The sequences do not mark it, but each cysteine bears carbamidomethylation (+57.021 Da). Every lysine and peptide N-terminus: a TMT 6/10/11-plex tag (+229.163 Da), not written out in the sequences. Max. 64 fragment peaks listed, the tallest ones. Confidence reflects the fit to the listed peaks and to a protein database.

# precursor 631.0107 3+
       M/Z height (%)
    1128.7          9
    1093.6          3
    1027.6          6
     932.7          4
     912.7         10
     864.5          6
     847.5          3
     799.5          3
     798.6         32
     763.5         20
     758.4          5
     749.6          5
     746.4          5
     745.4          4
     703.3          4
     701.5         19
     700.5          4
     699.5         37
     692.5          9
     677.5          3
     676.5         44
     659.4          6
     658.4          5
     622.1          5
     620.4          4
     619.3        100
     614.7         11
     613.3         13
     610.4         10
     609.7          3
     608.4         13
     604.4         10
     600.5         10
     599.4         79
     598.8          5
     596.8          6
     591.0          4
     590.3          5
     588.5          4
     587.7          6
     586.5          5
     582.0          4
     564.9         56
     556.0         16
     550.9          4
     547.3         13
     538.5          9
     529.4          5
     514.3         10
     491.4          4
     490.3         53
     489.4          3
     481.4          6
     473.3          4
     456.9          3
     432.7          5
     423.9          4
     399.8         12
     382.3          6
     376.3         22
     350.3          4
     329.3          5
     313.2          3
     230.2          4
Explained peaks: y1+ +K = 376.3; y2+ +N = 490.3; y3+ +E = 619.3; y4+ +G = 676.5; y5+ +S = 763.5; y6+ +T = 864.5; y6++ = 432.7; y8+ +ND = 1093.6; y8++ = 547.3; y9++ +V = 596.8; b3+ +AVE = 529.4; b5+ +AV = 699.5; b6+ +V = 798.6; b6++ = 399.8; b7+ +N = 912.7; b7++ = 456.9; b8+ +D = 1027.6; b8++ = 514.3; b9+ +T = 1128.7; b9++ = 564.9; b10++ +S = 608.4; b12++ +GE = 701.5; b13++ +N = 758.4; y2-NH3+ = 473.3; y4-NH3+ = 659.4; y6-NH3+ = 847.5; y8-H2O++ = 538.5; b9-H2O++ = 556.0; b10-H2O++ = 599.4; b12-H2O++ = 692.5; y2+ isotope = 491.4; y3+ isotope = 620.4; y4+ isotope = 677.5; b5+ isotope = 700.5; b6+ isotope = 799.5
Rank 1: AVEAVVNDTSGENK - near certain
PTMs: only the fixed ones | Calculated mass: 1890.0100 Da | Intensity explained: 80% | Bond coverage: 10 of 13 | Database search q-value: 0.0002 | Protein: HEAT repeat-containing protein 5B (HEATR5B, Q9P2D3) | Position in protein: 391-404 | Species: Homo sapiens | Precursor neutral mass: 1890.010 Da | Order not shown by the fragments: A1-E3, A4-V5

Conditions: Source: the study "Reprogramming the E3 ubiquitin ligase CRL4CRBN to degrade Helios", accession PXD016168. The sample originates from Homo sapiens. Recorded for this sample: run type: fraction series; strain: Jurkat; material: cells; health: T-cell acute lymphoblastic leukemia cell line; time: 4 hours; tmt channels: vehicle (DMSO) x3, ALV1 1 µM, ALV2 1 µM; fraction: 24. Digestion enzyme: trypsin. Spectra were recorded on Orbitrap Fusion Lumos using CID fragmentation. MS2 resolution: low (0.5 m/z tolerance).